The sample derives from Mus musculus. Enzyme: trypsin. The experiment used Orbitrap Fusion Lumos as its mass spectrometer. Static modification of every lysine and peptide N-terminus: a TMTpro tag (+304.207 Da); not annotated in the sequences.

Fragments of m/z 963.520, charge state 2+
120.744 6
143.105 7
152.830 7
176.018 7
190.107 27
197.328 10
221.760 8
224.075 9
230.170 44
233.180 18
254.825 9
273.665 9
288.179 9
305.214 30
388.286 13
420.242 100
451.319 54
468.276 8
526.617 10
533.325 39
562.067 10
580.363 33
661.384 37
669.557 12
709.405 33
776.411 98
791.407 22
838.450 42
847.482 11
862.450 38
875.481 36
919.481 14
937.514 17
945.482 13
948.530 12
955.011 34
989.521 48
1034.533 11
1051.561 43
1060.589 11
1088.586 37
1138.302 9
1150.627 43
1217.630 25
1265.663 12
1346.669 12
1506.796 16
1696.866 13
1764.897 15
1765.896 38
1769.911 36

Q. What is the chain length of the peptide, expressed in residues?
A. Peptide length = 11 residues.

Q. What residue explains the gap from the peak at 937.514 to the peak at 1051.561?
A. The match is asparagine (N): gap 114.047, residue mass 114.043.

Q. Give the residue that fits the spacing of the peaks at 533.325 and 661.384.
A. The gap is 128.059, which matches glutamine (Q), residue mass 128.059.

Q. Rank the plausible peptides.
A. DIQDVNVEEEK, probability 0.99

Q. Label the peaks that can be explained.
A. 420.242 -> b(1); 776.411 -> b(4); 451.319 -> y(1); 989.521 -> b(6); 1051.561 -> y(6); 1150.627 -> y(7); 838.450 -> y(4); 533.325 -> b(2); 661.384 -> b(3); 1088.586 -> b(7); 875.481 -> b(5); 955.011 -> parent-NH3++; 709.405 -> y(3); 580.363 -> y(2); 305.214 -> intact tag; 1217.630 -> b(8); 937.514 -> y(5); 1506.796 -> y(10); 1346.669 -> b(9); 1265.663 -> y(8); 847.482 -> a(5); 1060.589 -> a(7); 1034.533 -> y(6)-NH3

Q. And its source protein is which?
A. Cytochrome b-245 chaperone 1 (Cybc1, Q3TYS2), residues 106 to 116.

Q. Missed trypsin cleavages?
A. No site was missed.

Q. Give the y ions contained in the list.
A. y1, y2, y3, y4, y5, y6, y7, y8 and y10.